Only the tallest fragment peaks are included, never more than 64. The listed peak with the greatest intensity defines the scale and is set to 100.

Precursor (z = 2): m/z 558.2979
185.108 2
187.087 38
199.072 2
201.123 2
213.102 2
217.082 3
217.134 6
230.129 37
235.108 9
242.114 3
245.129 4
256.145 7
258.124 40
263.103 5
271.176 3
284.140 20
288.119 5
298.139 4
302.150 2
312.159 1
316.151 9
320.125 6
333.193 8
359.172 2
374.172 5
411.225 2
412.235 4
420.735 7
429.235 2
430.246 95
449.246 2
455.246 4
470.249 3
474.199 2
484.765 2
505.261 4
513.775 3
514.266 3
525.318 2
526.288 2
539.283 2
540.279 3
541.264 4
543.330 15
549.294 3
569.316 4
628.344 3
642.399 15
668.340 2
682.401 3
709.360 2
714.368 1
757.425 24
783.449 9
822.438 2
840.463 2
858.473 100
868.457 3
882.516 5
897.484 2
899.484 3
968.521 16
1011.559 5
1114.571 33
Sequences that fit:
1. AWTDVLPWK, secure, 99%
Modified residues: none | Chemical formula: C55H78N12O13 | Calculated monoisotopic mass: 1114.5811 Da | Precursor mass error: +0.1 ppm | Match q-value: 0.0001
Peak labels:
185.108 2 ?
187.087 38 ?
199.072 2 internal TD-H2O
201.123 2 ?
213.102 2 ?
217.082 3 internal TD
217.134 6 ?
230.129 37 a2
235.108 9 ?
242.114 3 ?
245.129 4 ?
256.145 7 internal PW-CO
258.124 40 b2
263.103 5 ?
271.176 3 ?
284.140 20 internal PW
288.119 5 ?
298.139 4 internal TDV-H2O
302.150 2 ?
312.159 1 ?
316.151 9 internal TDV
320.125 6 ?
333.193 8 y2
359.172 2 b3
374.172 5 ?
411.225 2 ?
412.235 4 y3-H2O
420.735 7 y7-H2O^2
429.235 2 internal TDVL
430.246 95 y3
449.246 2 ?
455.246 4 ?
470.249 3 ?
474.199 2 b4
484.765 2 ?
505.261 4 ?
513.775 3 y8-H2O^2
514.266 3 y8-NH3^2
525.318 2 y4-H2O
526.288 2 ?
539.283 2 ?
540.279 3 ?
541.264 4 ?
543.330 15 y4
549.294 3 precursor-H2O^2
569.316 4 ?
628.344 3 ?
642.399 15 y5
668.340 2 b6-H2O
682.401 3 ?
709.360 2 ?
714.368 1 ?
757.425 24 y6
783.449 9 ?
822.438 2 ?
840.463 2 y7-H2O
858.473 100 y7
868.457 3 ?
882.516 5 ?
897.484 2 ?
899.484 3 ?
968.521 16 ?
1011.559 5 ?
1114.571 33 ?

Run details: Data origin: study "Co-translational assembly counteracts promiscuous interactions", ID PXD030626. The sample was prepared from Saccharomyces cerevisiae. Sample details: material: affinity pull-down eluate. Protein cleavage by trypsin. Run on Orbitrap Fusion Lumos. Charge deconvolution was applied to those fragments whose charge was readable.